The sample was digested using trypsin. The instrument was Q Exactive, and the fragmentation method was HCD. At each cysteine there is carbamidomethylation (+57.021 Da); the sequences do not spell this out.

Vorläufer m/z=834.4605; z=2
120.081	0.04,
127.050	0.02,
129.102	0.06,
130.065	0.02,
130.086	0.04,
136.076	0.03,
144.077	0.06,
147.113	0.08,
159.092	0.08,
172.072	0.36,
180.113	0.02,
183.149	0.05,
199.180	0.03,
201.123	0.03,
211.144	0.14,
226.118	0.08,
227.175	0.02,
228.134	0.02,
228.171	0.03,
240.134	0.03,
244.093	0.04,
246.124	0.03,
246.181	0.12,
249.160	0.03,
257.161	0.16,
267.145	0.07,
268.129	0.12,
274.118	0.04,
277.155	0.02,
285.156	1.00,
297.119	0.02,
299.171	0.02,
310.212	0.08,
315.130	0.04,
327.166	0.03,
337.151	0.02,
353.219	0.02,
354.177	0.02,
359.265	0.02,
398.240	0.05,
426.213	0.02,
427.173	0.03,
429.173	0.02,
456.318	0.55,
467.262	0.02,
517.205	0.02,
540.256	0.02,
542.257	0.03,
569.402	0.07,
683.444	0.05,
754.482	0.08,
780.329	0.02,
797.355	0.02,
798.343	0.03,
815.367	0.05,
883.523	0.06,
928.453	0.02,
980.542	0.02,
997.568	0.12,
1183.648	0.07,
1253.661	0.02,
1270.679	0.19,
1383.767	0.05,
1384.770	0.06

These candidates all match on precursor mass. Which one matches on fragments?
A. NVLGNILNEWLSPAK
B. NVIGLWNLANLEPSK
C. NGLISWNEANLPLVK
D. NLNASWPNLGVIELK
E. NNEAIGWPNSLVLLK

Candidate C. The b and y ions that match come to 1 for A, 1 for B, 15 for C, 2 for D and 3 for E.

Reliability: 0.99
Assignments: 129.102 is y1-H2O | 130.086 is y1-NH3 | 144.077 is a2 | 147.113 is y1 | 159.092 is imm W | 172.072 is b2 | 183.149 is int(LP-CO) | 199.180 is int(LI-CO) | 201.123 is int(IS) | 211.144 is int(LP) | 227.175 is int(LI) | 228.134 is int(NL) | 228.171 is y2-H2O | 244.093 is int(NE) | 246.124 is int(SW-CO) | 246.181 is y2 | 257.161 is a3 | 267.145 is b3-H2O | 268.129 is b3-NH3 | 274.118 is int(SW) | 285.156 is b3 | 297.119 is int(NEA-H2O) | 299.171 is int(ANL) | 310.212 is int(PLV) | 315.130 is int(NEA) | 359.265 is y3 | 398.240 is b4 | 429.173 is int(NEAN) | 456.318 is y4 | 467.262 is b5-H2O | 517.205 is int(SWNE) | 569.402 is y5 | 683.444 is y6 | 754.482 is y7 | 883.523 is y8 | 980.542 is y9-NH3 | 997.568 is y9 | 1183.648 is y10 | 1253.661 is y11-NH3 | 1270.679 is y11 | 1383.767 is y12 | 1384.770 is y12 M+1